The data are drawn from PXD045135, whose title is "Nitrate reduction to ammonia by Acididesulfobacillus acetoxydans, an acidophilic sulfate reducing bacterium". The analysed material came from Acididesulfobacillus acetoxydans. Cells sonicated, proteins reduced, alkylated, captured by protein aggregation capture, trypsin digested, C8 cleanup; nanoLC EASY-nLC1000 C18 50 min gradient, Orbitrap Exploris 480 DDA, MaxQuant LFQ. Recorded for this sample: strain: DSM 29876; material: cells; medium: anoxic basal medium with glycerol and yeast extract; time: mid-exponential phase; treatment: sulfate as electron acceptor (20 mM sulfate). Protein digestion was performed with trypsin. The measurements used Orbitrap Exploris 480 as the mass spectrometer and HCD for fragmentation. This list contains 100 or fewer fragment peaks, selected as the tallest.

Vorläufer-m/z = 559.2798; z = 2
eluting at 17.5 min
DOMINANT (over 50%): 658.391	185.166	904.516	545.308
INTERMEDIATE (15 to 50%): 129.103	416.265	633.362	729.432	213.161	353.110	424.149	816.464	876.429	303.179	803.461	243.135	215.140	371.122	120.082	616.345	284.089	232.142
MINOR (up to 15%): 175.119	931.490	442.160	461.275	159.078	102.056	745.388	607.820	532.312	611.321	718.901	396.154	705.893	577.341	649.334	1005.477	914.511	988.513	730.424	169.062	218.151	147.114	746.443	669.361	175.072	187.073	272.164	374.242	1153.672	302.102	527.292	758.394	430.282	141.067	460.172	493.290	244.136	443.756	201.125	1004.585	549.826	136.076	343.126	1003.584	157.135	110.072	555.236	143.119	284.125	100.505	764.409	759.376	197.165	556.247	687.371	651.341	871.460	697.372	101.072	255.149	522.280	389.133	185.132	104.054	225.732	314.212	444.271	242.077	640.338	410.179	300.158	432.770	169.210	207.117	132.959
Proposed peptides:
  EGDSALELAGR - firm
Modifications: none
Molecular formula: C45H76N14O19
Theoretical neutral mass: 1116.5411 Da
Precursor mass error: +3.5 ppm
Share of listed intensity explained: 36%
Bond coverage: 10 of 10
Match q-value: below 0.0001
Protein: Prephenate dehydrogenase (DEACI_2592, A0A8S0X5Y1)
Location: 221-231
Organism: Acididesulfobacillus acetoxydans
Neutral mass: 1116.545 Da
Order not shown by the fragments: none
Assigned peaks: a1 = 102.06 | a2 = 159.08 | b2-H2O = 169.06 | y1 = 175.12 | b2 = 187.07 | y2 = 232.14 | int(SAL) = 272.16 | b3-H2O = 284.09 | b3 = 302.10 | y3 = 303.18 | b4-H2O = 371.12 | b4 = 389.13 | y4 = 416.27 | b5-H2O = 442.16 | b5 = 460.17 | y5 = 545.31 | y6 = 658.39 | y7 = 729.43 | y8 = 816.46 | y9 = 931.49 | y10 = 988.51
Apparently also in the isolation window: LVTGLTASGVAK/2 at m/z 558.84, with y1 = 147.11 | b2 = 213.16 | y2 = 218.15 | b3 = 314.21 | y4 = 374.24 | y5 = 461.28 | y6 = 532.31 | y7 = 633.36 | y8 = 746.44 | y10 = 904.52 | y11 = 1003.58